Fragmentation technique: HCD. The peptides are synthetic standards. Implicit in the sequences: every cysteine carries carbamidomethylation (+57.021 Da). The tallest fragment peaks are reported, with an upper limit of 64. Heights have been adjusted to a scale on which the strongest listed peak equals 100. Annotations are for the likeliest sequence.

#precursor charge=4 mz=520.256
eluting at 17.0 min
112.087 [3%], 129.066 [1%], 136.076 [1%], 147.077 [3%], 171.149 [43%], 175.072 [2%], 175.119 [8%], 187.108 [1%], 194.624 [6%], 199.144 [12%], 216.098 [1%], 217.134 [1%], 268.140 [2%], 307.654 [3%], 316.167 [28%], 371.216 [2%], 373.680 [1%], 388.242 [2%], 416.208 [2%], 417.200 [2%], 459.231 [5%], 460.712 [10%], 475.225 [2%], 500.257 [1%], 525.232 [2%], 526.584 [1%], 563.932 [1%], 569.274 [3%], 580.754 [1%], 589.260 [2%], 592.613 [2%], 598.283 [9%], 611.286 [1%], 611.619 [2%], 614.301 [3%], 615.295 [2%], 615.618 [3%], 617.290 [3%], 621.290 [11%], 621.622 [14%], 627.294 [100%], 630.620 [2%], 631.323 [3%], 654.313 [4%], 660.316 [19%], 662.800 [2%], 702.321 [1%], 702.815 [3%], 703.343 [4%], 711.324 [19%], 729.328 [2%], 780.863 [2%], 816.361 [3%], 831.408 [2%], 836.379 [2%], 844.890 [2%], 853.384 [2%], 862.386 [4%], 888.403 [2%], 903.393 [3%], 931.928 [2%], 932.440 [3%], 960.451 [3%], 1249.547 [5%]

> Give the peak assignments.
y1 (175.119) | y3 (388.242) | y3(2+) (194.624) | y5 (631.323) | y5(2+) (316.167) | y6(2+) (373.680) | y7(2+) (417.200) | y8(2+) (460.712) | y9(2+) (525.232) | y10(2+) (589.260) | y11(2+) (662.800) | y12(2+) (711.324) | y13(3+) (526.584) | y14(3+) (569.274) | y15(3+) (598.283) | y16(3+) (627.294) | y17(3+) (660.316) | b2 (199.144) | y3-NH3 (371.216) | y4-NH3 (500.257) | y5-NH3 (614.301) | y5-NH3(2+) (307.654) | y6-NH3 (729.328) | y7-NH3 (816.361) | y8-NH3 (903.393) | y10-NH3(2+) (580.754) | y12-H2O(2+) (702.321) | y12-NH3(2+) (702.815) | y13-NH3(2+) (780.863) | y14-NH3(2+) (844.890) | y15-NH3(2+) (888.403) | y16-NH3(2+) (931.928) | a2 (171.149) | SS-CO internal (147.077) | SS internal (175.072) | VS internal (187.108) | SQ internal (216.098) | SSQR internal (459.231) | immonium R-NH3 (112.087)

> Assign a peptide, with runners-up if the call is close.
VVSSQRPFQESSDNEGRR (confidence 99%)